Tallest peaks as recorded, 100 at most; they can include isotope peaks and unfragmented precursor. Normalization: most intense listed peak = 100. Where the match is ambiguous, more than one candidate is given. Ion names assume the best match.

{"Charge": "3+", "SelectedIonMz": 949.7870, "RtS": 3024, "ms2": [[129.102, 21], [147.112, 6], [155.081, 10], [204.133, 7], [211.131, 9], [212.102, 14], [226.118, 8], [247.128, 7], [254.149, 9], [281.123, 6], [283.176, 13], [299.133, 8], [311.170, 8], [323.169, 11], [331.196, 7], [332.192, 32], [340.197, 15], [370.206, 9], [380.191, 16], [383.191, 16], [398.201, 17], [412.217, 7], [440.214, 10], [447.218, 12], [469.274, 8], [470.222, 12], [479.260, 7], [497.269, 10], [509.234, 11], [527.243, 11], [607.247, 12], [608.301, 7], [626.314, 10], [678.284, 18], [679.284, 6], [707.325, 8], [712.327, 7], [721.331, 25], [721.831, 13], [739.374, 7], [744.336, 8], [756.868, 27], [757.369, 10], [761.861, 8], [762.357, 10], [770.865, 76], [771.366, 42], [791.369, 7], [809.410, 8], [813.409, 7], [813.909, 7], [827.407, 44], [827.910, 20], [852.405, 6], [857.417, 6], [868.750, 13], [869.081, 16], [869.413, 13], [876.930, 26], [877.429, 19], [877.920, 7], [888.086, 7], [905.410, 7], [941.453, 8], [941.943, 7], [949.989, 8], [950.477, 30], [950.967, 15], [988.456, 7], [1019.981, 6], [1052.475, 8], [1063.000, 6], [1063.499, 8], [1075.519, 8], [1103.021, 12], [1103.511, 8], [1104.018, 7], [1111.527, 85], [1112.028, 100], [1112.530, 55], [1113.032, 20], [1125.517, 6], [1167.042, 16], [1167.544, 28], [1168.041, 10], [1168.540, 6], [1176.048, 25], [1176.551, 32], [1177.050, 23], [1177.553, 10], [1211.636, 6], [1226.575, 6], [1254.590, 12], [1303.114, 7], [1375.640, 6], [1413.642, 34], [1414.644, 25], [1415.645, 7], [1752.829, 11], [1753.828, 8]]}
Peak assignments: 147.112 [y1+ +K]; 204.133 [y2+ +G]; 332.192 [y4+ +GA]; 447.218 [y5+ +D]; 607.247 [y6+ +C(cam)]; 678.284 [y7+ +A]; 791.369 [y8+ +I]; 905.410 [y9+ +N]; 1052.475 [y10+ +F]; 1413.642 [y13+ +PTY]; 707.325 [y13++]; 1752.829 [y16+ +PNK]; 1063.000 [y20++]; 1111.527 [y21++ +P]; 1176.048 [y22++ +E]; 868.750 [y25+++ +PGV]; 398.201 [b5+]; 497.269 [b6+ +V]; 626.314 [b7+ +E]; 129.102 [y1-H2O+]; 1103.021 [y21-NH3++]; 1167.042 [y22-H2O++]; 226.118 [b3-H2O+]; 323.169 [b4-H2O+]; 380.191 [b5-H2O+]; 479.260 [b6-H2O+]; 608.301 [b7-H2O+]; 370.206 [a5+]; 469.274 [a6+]; 155.081 [internal GP]; 212.102 [internal PN]; 254.149 [internal PGV]; 299.133 [internal SGPG]; 311.170 [internal GPGV]; 340.197 [internal PNK]; 383.191 [internal PGVE]; 440.214 [internal VEPN]; 470.222 [internal PSGVE]; 509.234 [internal PTYF]; 679.284 [y7+ M+1]; 869.081 [y25+++ M+1]; 869.413 [y25+++ M+2]; 1063.499 [y20++ M+1]; 1112.028 [y21++ M+1]; 1112.530 [y21++ M+2]; 1113.032 [y21++ M+3]; 1167.544 [y22-H2O++ M+1]; 1168.041 [y22-H2O++ M+2]; 1168.540 [y22-H2O++ M+3]; 1176.551 [y22++ M+1]; 1177.050 [y22++ M+2]; 1177.553 [y22++ M+3]; 1414.644 [y13+ M+1]; 1415.645 [y13+ M+2]; 1753.828 [y16+ M+1]
Rank 1: VSGPGVEPSGVEPNKPTYFNIAC(cam)DGAGK (90%)
Mods: carbamidomethylation on C23 | Elemental formula: C124H191N33O42S | Theoretical neutral mass: 2846.3545 Da | Precursor error: -5.4 ppm | Matched intensity: 61% | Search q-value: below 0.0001 | Source protein: Filamin-A-like (LOC116305872, A0A6P8IWE9) | Position in protein: 943-970 | Observed mass: 2846.339 Da

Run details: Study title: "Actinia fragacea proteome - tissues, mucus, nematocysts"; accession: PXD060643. Origin (species): Actinia fragacea. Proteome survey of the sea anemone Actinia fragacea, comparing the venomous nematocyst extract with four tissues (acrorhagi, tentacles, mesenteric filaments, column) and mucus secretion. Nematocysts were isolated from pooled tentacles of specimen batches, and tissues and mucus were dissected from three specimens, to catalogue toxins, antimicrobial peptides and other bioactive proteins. Digested with trypsin. The instrument was Q Exactive HF.